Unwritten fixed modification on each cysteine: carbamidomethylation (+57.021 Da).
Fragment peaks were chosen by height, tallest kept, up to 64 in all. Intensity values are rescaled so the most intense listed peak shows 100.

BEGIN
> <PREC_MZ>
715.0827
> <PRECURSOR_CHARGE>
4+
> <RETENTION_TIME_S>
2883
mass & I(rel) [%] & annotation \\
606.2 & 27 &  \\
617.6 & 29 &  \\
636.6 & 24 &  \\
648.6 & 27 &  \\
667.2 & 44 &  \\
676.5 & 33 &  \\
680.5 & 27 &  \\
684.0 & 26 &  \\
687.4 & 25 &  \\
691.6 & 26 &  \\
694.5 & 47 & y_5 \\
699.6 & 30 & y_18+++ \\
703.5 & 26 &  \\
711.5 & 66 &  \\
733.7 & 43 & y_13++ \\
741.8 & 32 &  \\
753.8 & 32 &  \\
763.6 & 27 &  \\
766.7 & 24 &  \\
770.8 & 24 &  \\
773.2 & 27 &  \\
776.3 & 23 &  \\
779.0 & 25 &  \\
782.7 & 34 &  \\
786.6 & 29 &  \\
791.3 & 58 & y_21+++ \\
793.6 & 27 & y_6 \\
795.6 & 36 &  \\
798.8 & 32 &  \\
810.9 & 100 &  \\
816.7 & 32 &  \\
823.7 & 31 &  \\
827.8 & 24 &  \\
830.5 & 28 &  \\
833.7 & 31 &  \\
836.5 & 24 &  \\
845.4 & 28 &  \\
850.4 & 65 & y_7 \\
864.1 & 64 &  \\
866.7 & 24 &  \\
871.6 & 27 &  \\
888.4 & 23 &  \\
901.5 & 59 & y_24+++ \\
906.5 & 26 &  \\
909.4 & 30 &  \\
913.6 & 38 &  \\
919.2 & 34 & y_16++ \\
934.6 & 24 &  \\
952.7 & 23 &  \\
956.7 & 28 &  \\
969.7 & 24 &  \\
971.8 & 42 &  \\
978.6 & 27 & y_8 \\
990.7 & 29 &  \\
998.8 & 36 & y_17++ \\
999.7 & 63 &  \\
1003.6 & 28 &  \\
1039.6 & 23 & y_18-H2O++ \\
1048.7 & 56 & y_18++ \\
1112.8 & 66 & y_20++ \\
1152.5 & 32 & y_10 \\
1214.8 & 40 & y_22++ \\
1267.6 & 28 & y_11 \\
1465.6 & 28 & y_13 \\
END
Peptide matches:
1) GVLCGFGAVCEKNPTDSSQGVCVCKK (very strong, 99%)
Mods: only the fixed ones | Calculated monoisotopic mass: 2856.3027 Da | Precursor mass error: -0.3 ppm | Cleavages seen: 14 of 25 | Stretches of unproven order: G1-V2, L3-C4, G7-A8, E11-N13, P14-T15, C22-K26

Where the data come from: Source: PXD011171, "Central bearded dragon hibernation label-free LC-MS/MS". Material from Pogona vitticeps was analysed. Digest: trypsin. Measurements were performed with Orbitrap Fusion Lumos as the instrument. The fragment scans are low resolution (about ±0.5 m/z).